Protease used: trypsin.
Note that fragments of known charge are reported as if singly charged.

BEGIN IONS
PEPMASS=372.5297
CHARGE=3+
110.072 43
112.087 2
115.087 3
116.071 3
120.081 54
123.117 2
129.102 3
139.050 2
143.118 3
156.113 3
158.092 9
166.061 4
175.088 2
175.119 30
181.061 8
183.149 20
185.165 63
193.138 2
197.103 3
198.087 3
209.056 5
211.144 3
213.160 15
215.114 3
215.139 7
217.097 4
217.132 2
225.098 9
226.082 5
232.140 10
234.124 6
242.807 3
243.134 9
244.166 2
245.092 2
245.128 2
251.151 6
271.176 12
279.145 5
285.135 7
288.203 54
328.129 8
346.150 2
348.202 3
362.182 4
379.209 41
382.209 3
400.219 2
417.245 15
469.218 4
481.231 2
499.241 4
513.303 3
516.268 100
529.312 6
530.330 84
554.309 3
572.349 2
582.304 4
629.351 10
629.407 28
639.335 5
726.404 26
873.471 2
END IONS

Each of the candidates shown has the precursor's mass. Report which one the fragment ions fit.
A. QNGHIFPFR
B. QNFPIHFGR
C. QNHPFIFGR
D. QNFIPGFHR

B, peptide QNFPIHFGR.

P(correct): 99%
Peak annotations: Imm-H (110.072), Imm-R-NH3 (112.087), Imm-F (120.081), y1-NH3 (158.092), y1 (175.119), int(PI-CO) (183.149), int(PI) (211.144), a2 (215.114), int(FP-CO) (217.132), b2-H2O (225.098), b2-NH3 (226.082), y2 (232.140), y6+++ (242.807), int(FP) (245.128), int(IH) (251.151), int(HF) (285.135), int(PIH) (348.202), a3 (362.182), y3 (379.209), b4-H2O (469.218), y4-NH3 (499.241), y4 (516.268), b5-H2O (582.304), y5 (629.351), y6 (726.404), y7 (873.471)